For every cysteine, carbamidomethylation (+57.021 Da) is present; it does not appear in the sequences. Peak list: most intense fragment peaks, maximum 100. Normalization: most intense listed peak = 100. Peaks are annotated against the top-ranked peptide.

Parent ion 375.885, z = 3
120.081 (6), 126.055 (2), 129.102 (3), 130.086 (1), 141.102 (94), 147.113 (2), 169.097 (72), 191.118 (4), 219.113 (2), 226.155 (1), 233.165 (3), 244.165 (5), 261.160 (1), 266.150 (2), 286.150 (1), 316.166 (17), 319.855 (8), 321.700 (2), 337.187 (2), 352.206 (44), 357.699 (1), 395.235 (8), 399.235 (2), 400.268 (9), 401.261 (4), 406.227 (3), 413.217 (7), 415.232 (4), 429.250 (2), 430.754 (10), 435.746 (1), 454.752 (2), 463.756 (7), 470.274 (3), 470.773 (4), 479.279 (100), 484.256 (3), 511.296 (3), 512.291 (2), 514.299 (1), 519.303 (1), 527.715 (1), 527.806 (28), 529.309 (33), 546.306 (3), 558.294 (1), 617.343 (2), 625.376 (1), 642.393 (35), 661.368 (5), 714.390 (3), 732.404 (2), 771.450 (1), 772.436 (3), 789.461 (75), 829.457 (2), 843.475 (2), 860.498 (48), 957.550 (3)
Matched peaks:
y8²⁺	479.279
a2	141.102
y6	789.461
b2	169.097
y7	860.498
y9³⁺	352.206
y5	642.393
y4	529.309
y9²⁺	527.806
internal-PAF	316.166
y7²⁺	430.754
y3	400.268
y6²⁺	395.235
y8³⁺	319.855
internal-PPAF	413.217
immonium F	120.081
y2	244.165
internal-AF-CO	191.118
internal-PAFIER	714.390
y8	957.550
internal-FIER	546.306
y4-H2O	511.296
internal-FI-CO	233.165
b5	484.256
y1-H2O	129.102
y6-NH3	772.436
y8-H2O²⁺	470.274
internal-PAFI	429.250
y5²⁺	321.700
b3	266.150
b4	337.187
y7-NH3	843.475
internal-AF	219.113
y1	147.113
internal-IER	399.235
y2-H2O	226.155
internal-PAFIE	558.294
internal-ER	286.150
y6-H2O	771.450
internal-FI	261.160
y1-NH3	130.086
Sequence: APPAFIERPK, 99%
Mods: none
Matched intensity: 93%
Residues whose order the peaks leave open: none

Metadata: Experimental condition: run type: standard. Note that fragmentation was by HCD. Source: synthetic peptides.